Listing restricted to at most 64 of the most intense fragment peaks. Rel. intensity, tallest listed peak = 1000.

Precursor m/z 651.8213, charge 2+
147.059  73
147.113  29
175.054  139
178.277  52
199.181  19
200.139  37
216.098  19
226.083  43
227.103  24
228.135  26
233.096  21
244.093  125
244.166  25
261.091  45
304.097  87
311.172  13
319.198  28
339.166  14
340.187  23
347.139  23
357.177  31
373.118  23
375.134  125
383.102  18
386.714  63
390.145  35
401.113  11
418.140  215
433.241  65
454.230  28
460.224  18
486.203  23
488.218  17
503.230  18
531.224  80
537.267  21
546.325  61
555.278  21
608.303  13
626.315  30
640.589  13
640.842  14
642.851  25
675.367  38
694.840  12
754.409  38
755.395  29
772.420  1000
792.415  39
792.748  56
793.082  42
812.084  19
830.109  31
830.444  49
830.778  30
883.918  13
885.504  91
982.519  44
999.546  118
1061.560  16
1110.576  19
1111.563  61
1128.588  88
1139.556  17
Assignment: [Carbamyl]-MENLPEINTAK
P(correct): 0.90
PTMs: carbamylation on the N-terminus; Molecular formula: C54H91N15O20S; Calculated monoisotopic mass: 1301.6286 Da; Error: -0.4 ppm; Explained intensity: 77%; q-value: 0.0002; Neutral mass: 1301.628 Da; Residues whose order the peaks leave open: T9-A10
Interpreted peaks: y7 = 772.420 | b3 = 418.140 | b1 = 175.054 | internal-EN = 244.093 | y9 = 999.546 | y8 = 885.504 | y10 = 1128.588 | b2 = 304.097 | b4 = 531.224 | a1 = 147.059 | y4 = 433.241 | y7 2+ = 386.714 | y5 = 546.325 | y10-NH3 = 1111.563 | y9-NH3 = 982.519 | internal-EN-H2O = 226.083 | y6 = 675.367 | y7-H2O = 754.409 | y2-H2O = 200.139 | a3 = 390.145 | internal-ENL = 357.177 | internal-PEINTA = 626.315 | y7-NH3 = 755.395 | y1 = 147.113 | y3 = 319.198 | internal-ENLP = 454.230 | internal-NL = 228.135 | internal-PE = 227.103 | internal-LPE = 340.187 | internal-PEINT = 555.278 | internal-NT = 216.098 | y10-H2O = 1110.576 | a4 = 503.230 | internal-ENL-H2O = 339.166 | b3-NH3 = 401.113

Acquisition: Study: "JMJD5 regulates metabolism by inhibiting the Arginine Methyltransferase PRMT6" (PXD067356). The study covers Homo sapiens and Mus musculus. Conditions of this sample: genotype: JMJD5 wild type. Digestion protease: trypsin. Recorded with HCD fragmentation (instrument: Orbitrap Fusion Lumos).